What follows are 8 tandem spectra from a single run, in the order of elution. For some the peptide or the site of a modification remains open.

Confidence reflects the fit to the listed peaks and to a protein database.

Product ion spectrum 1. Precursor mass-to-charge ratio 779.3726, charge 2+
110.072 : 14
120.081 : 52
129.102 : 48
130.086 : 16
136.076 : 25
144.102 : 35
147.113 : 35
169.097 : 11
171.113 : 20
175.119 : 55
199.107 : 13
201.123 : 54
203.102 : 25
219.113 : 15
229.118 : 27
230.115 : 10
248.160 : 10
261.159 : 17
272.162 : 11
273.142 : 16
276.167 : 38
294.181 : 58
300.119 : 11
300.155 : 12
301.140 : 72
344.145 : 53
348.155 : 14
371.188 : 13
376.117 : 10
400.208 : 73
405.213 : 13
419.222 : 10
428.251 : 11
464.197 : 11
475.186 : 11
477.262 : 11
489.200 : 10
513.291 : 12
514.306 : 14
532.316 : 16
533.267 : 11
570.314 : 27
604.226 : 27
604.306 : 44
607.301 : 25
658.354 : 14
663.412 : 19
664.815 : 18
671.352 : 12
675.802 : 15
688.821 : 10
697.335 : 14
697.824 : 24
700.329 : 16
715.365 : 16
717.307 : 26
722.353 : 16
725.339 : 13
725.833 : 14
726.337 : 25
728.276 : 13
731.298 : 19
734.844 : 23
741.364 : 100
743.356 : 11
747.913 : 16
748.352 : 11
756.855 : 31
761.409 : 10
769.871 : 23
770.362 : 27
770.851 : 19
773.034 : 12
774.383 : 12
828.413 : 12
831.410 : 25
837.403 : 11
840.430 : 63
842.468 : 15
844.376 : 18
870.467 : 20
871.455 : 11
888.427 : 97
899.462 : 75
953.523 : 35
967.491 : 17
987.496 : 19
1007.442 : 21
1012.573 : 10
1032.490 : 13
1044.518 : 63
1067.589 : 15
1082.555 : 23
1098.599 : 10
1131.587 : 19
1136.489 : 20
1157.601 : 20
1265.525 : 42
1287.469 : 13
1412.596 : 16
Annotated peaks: 175.119 [y1 +R], 276.167 [y2 +T], 405.213 [y3 +E], 533.267 [y4 +Q], 604.306 [y5 +A], 741.364 [y6 +H], 371.188 [y6(2+)], 840.430 [y7 +V], 953.523 [y8 +L], 477.262 [y8(2+)], 1082.555 [y9 +E], 607.301 [y10(2+) +M], 664.815 [y11(2+) +D], 229.118 [b2 +DL], 344.145 [b3 +D], 475.186 [b4 +M], 604.226 [b5 +E], 717.307 [b6 +L], 201.123 [a2], 769.871 [prec-H2O(2+)], 770.362 [prec-NH3(2+)], 376.117 [internal-DME], 489.200 [internal-LDME], 110.072 [imm(H)]
Ranking: {"DLDMELVHAQETR at M+1": 0.99}
Molecular formula: C64H105N19O24S

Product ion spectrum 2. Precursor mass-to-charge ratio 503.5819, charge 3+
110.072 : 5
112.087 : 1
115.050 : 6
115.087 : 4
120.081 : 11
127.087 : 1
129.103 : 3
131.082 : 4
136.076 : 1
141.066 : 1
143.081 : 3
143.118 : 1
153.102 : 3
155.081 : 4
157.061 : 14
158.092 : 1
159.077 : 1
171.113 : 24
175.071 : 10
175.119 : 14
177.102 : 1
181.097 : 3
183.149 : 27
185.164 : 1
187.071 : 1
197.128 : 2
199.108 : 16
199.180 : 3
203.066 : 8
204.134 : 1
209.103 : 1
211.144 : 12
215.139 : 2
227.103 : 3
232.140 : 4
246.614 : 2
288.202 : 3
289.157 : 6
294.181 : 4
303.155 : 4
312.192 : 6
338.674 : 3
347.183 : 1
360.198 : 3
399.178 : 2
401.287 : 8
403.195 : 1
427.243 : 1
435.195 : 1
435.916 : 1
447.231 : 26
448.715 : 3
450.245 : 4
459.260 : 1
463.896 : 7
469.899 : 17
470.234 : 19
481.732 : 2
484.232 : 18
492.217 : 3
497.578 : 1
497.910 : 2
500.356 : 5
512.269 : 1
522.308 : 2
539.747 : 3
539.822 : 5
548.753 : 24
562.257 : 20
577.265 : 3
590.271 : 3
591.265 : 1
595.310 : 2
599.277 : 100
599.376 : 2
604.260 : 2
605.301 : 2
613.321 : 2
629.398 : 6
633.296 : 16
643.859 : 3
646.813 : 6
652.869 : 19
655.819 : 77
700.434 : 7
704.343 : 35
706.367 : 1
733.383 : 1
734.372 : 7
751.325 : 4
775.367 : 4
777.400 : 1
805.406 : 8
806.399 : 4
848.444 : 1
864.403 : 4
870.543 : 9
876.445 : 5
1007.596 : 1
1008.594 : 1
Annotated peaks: -
Ranking: no peptide assigned

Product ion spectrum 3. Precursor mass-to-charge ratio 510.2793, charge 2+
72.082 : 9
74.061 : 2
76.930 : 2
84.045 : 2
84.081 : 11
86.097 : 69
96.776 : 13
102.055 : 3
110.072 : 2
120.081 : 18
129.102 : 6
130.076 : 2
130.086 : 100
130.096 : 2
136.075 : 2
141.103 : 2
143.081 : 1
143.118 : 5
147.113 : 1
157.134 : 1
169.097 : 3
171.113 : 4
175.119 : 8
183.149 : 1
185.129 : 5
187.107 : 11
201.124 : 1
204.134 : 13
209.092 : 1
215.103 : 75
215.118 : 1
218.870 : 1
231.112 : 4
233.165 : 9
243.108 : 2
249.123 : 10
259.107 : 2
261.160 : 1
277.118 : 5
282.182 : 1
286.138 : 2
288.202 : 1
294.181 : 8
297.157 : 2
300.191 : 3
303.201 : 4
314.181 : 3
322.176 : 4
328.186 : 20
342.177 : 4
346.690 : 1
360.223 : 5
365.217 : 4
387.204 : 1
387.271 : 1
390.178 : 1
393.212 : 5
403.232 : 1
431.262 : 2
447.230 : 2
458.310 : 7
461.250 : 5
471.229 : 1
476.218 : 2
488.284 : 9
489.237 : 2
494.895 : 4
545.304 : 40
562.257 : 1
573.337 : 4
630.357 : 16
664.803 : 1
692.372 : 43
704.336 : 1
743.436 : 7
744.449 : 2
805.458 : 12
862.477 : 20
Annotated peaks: 175.119 [y1 +R], 288.202 [y2 +L], 387.271 [y3 +V], 458.310 [y4 +A], 573.337 [y5 +D], 630.357 [y6 +G], 743.436 [y7 +L], 277.118 [b2 +EF], 447.230 [b4 +LG], 562.257 [b5 +D], 259.107 [b2-H2O], 102.055 [a1], 249.123 [a2], 286.138 [internal-LGD], 72.082 [imm(V)], 84.045 [imm(E-H2O)], 86.097 [imm(L/I)], 120.081 [imm(F)]
Ranking: {"EFLGDAVLR": 0.90}
Molecular formula: C46H74N12O14
Cleavage: one end was not made by the enzyme

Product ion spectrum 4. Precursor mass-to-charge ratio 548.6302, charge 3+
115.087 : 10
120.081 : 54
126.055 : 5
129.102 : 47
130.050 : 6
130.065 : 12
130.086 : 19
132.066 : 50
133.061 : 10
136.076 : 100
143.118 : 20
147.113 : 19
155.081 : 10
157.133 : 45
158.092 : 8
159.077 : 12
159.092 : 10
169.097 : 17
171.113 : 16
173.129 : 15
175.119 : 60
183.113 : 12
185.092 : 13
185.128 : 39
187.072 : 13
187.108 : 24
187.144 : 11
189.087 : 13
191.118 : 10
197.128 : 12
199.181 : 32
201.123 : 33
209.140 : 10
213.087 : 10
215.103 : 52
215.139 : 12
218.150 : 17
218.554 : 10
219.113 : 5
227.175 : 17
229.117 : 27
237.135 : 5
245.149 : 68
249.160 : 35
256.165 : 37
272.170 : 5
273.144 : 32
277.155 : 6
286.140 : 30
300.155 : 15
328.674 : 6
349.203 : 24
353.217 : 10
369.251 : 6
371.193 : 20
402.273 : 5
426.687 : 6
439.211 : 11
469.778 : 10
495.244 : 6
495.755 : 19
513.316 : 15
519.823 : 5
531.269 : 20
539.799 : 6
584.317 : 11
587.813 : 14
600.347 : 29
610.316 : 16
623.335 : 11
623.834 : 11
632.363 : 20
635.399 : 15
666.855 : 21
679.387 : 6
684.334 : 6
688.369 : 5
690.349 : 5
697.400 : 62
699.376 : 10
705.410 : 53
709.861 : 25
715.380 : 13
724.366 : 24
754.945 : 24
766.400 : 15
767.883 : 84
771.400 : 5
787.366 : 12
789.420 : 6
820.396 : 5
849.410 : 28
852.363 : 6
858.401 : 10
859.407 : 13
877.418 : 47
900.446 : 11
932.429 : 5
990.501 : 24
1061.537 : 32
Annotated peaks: 147.113 [y1 +K], 820.396 [y7], 877.418 [y8 +G], 439.211 [y8(2+)], 990.501 [y9 +I], 495.755 [y9(2+)], 1061.537 [y10 +A], 531.269 [y10(2+)], 587.813 [y11(2+) +I], 623.335 [y12(2+) +A], 215.103 [b2 +VD], 286.140 [b3 +A], 129.102 [y1-H2O], 130.086 [y1-NH3], 859.407 [y8-H2O], 187.108 [a2], 256.165 [internal-ALA], 300.155 [internal-DAL], 369.251 [internal-ALAI], 371.193 [internal-DALA], 136.076 [imm(Y)], 623.834 [y12(2+)+i]
Ranking: {"VDALAIAIGTSH(cam)GAYK": 0.65, "another sequence or form": 0.35}

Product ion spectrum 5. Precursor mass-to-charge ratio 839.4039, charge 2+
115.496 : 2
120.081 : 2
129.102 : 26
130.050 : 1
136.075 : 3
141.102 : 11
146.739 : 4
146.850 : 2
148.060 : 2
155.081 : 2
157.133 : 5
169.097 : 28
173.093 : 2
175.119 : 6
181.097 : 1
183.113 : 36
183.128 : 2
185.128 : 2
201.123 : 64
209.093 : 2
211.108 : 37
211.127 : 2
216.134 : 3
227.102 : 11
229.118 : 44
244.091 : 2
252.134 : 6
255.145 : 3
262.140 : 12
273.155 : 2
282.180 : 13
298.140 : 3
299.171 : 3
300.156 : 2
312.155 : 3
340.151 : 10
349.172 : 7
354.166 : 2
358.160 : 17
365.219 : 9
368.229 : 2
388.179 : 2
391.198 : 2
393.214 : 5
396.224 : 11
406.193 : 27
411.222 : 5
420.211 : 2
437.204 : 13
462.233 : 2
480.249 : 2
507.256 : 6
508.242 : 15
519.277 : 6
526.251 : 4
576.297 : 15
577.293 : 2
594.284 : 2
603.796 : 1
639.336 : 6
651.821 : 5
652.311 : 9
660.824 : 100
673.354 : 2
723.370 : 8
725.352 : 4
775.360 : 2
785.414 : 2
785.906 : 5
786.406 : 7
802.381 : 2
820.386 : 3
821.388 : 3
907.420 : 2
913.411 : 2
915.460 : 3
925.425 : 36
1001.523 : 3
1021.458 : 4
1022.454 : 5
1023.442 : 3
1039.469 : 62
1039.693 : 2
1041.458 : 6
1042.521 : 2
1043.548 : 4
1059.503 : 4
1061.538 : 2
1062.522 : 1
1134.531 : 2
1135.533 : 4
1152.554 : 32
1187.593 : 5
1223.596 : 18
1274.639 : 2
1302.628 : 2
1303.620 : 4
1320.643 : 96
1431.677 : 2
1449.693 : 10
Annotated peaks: 262.140 [y2 +KD], 349.172 [y3 +S], 406.193 [y4 +G], 519.277 [y5 +L], 576.297 [y6 +G], 723.370 [y7 +F], 925.425 [y9 +SS(fo)], 1039.469 [y10 +N], 1152.554 [y11 +L], 1223.596 [y12 +A], 1320.643 [y13 +P], 660.824 [y13(2+)], 1449.693 [y14 +E], 725.352 [y14(2+)], 229.118 [b2 +EV], 358.160 [b3 +E], 526.251 [b5 +PA], 639.336 [b6 +L], 388.179 [y4-H2O], 820.386 [y8-H2O], 907.420 [y9-H2O], 1021.458 [y10-H2O], 1135.533 [y11-NH3], 1302.628 [y13-H2O], 1303.620 [y13-NH3], 651.821 [y13-H2O(2+)], 652.311 [y13-NH3(2+)], 1431.677 [y14-H2O], 211.108 [b2-H2O], 340.151 [b3-H2O], 437.204 [b4-H2O], 508.242 [b5-H2O], 201.123 [a2], 141.102 [internal-PA-CO], 157.133 [internal-AL-CO], 169.097 [internal-PA], 185.128 [internal-AL], 209.093 [internal-EP-H2O], 216.134 [internal-SK], 227.102 [internal-EP], 255.145 [internal-GSK-H2O], 273.155 [internal-GSK], 282.180 [internal-PAL], 298.140 [internal-EPA], 299.171 [internal-ALN], 396.224 [internal-PALN], 411.222 [internal-EPAL], 120.081 [imm(F)], 1022.454 [y10-H2O+i]
Ranking: {"EVEPALNSS(fo)FGLGSKD": 0.75, "EVEPALNS(fo)SFGLGSKD": 0.15}

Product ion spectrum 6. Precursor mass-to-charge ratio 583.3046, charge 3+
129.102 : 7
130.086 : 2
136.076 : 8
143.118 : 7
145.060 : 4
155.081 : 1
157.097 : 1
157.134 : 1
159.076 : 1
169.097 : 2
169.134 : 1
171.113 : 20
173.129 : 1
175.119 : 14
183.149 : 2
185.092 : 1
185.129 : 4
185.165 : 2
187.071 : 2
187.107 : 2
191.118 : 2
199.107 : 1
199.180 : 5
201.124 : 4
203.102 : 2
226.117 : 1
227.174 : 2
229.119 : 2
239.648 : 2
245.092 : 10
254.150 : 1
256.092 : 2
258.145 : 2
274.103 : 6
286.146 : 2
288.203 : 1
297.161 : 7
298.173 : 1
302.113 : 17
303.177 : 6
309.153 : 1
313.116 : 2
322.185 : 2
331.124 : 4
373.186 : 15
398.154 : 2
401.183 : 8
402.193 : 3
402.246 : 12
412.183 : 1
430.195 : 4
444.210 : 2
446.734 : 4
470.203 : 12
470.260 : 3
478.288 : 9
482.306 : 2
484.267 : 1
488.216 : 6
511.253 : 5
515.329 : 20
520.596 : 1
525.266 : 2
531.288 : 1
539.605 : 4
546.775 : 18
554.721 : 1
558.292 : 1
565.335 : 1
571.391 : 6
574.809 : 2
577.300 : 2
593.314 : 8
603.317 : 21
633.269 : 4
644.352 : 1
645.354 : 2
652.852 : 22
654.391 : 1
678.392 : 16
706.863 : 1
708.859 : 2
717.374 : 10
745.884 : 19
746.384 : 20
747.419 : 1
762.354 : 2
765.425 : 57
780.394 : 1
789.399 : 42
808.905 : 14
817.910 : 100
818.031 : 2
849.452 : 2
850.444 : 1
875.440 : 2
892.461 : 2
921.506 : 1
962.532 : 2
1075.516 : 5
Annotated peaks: -
Ranking: no peptide assigned

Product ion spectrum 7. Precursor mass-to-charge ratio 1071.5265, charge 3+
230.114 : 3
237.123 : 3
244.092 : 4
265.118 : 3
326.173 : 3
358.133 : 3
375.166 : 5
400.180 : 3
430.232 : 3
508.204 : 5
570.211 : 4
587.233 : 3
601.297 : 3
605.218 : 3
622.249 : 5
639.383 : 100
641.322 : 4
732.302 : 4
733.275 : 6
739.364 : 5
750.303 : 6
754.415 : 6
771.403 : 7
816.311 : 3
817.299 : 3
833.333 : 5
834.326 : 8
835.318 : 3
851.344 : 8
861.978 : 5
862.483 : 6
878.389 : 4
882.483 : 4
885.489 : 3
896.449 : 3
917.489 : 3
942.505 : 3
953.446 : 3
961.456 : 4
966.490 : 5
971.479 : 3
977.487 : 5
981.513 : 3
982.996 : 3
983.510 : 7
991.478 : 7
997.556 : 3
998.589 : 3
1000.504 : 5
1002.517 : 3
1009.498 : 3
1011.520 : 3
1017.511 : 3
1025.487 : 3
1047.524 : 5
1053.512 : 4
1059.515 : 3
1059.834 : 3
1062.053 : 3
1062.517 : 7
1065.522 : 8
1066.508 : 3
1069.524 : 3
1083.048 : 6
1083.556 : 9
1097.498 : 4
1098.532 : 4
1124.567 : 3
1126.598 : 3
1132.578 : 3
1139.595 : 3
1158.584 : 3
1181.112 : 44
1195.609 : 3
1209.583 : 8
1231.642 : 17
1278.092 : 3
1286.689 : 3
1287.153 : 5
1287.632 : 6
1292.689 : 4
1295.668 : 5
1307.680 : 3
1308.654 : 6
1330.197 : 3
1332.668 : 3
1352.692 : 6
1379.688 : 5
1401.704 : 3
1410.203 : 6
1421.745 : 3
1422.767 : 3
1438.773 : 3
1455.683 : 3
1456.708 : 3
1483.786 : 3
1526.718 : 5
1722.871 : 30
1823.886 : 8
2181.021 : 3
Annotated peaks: 639.383 [y6], 754.415 [y7 +D], 966.490 [y9 +PD], 1292.689 [y12 +GLR], 1421.745 [y13 +E], 917.489 [y17(2+)], 982.996 [y18(2+) +M], 1047.524 [y19(2+) +E], 1083.048 [y20(2+) +A], 1132.578 [y21(2+) +V], 1181.112 [y22(2+) +P], 1231.642 [y23(2+) +T], 1295.668 [y24(2+) +Q], 1352.692 [y25(2+) +N], 1410.203 [y26(2+) +D], 265.118 [b2 +YT], 508.204 [b4 +QD], 622.249 [b5 +N], 750.303 [b6 +Q], 851.344 [b7 +T], 1287.153 [y24-NH3(2+)], 1401.704 [y26-NH3(2+)], 375.166 [b3-H2O], 605.218 [b5-NH3], 732.302 [b6-H2O], 733.275 [b6-NH3], 833.333 [b7-H2O], 834.326 [b7-NH3], 1278.092 [b23-H2O(2+)], 237.123 [a2], 1065.522 [prec-NH3(3+)], 230.114 [internal-TQ], 244.092 [internal-QD], 358.133 [internal-QDN], 1083.556 [y20(2+)+i]
Ranking: {"YTQDNQTPVAEMAVQ(deam)IEGLRPDDPPGQLK at M+1": 0.90}
Molecular formula: C138H219N37O49S

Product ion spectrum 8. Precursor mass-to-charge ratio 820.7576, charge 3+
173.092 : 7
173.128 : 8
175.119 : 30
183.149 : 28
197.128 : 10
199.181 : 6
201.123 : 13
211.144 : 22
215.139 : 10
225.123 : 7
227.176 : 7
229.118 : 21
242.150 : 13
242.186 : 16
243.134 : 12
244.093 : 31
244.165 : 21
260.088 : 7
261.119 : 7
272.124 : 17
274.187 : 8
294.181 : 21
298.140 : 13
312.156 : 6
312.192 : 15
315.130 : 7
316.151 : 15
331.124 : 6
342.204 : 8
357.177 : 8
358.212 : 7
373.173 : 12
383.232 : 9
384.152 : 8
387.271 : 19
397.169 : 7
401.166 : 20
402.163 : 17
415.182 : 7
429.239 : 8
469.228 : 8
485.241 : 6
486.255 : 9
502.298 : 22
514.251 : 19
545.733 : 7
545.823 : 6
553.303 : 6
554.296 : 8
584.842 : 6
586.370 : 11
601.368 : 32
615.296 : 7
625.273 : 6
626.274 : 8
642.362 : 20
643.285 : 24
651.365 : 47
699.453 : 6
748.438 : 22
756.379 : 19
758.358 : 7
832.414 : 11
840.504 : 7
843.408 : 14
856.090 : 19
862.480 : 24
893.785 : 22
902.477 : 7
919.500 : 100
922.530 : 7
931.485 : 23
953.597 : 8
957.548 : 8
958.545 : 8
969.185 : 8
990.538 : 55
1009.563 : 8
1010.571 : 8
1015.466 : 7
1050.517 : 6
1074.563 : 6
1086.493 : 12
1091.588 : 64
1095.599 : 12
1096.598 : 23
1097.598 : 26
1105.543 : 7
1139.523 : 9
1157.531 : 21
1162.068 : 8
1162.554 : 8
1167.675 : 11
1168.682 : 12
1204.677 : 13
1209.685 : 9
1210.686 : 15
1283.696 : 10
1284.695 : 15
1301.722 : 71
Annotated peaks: 175.119 [y1 +R], 274.187 [y2 +V], 387.271 [y3 +L], 502.298 [y4 +D], 601.368 [y5 +V], 748.438 [y6 +F], 862.480 [y7 +N], 919.500 [y8 +G], 990.538 [y9 +A], 1091.588 [y10 +T], 1204.677 [y11 +L], 1301.722 [y12 +P], 651.365 [y12(2+)], 843.408 [b8], 1015.466 [b10 +GD], 1086.493 [b11 +A], 1157.531 [b12 +A], 902.477 [y8-NH3], 1074.563 [y10-NH3], 1284.695 [y12-NH3], 642.362 [y12-H2O(2+)], 1139.523 [b12-H2O], 173.092 [internal-TA], 183.149 [internal-PL-CO], 197.128 [internal-IT-H2O], 201.123 [internal-DI-CO], 211.144 [internal-PL], 215.139 [internal-IT], 225.123 [internal-IE-H2O], 229.118 [internal-DI], 243.134 [internal-IE], 244.093 [internal-GDA], 272.124 [internal-VDG], 294.181 [internal-PLT-H2O], 312.192 [internal-PLT], 315.130 [internal-GDAA], 342.204 [internal-IEV], 383.232 [internal-APLT], 401.166 [internal-EVDG], 554.296 [internal-PLTAGN]
Ranking: {"GDITIEVDGDAAPLTAGNFVDLVR at M+2": 0.99}
Molecular formula: C107H172N28O38

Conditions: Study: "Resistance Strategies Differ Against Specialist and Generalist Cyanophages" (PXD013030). Experimental condition: organism: Synechococcus; treatment: cyanophage infection. Protease for the digest: trypsin. The fragmentation method was HCD, and the measurements were made on Q Exactive.